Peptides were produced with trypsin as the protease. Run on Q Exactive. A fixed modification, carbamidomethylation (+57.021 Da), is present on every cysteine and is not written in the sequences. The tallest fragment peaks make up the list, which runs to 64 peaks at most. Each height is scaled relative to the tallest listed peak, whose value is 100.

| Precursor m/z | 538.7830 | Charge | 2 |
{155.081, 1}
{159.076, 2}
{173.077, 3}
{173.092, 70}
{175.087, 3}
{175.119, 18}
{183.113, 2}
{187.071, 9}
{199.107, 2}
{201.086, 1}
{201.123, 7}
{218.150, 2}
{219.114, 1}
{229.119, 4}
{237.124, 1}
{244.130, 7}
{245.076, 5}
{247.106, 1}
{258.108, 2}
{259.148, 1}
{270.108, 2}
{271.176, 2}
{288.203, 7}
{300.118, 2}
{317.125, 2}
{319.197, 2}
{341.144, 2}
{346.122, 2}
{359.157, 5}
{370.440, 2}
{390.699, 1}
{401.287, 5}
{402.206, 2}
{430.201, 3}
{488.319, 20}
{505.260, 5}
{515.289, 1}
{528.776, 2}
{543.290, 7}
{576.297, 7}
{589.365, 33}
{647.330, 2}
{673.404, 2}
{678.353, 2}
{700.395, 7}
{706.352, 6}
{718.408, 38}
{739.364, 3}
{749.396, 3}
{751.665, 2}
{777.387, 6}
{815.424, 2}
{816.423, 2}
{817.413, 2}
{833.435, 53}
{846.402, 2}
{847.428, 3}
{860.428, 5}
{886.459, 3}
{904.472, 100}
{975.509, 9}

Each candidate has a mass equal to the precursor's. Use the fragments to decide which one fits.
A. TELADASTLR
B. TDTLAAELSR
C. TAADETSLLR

The answer is TAADETSLLR, option C. For the b and y ions, the match counts are 3 for A, 3 for B and 12 for C.

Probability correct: 0.99
Assignments: {"b2-18": 155.08, "int(AD-28)": 159.08, "b2": 173.09, "y1": 175.12, "int(SL-18)": 183.11, "int(AD)": 187.07, "int(SL)": 201.12, "b3": 244.13, "int(DE)": 245.08, "int(AAD)": 258.11, "y2-17": 271.18, "y2": 288.20, "b4-18": 341.14, "int(DET)": 346.12, "b4": 359.16, "y3": 401.29, "y4": 488.32, "y5": 589.37, "y6-18": 700.40, "y6": 718.41, "y7-18": 815.42, "y7": 833.44, "y8-18": 886.46, "y8": 904.47, "y9": 975.51}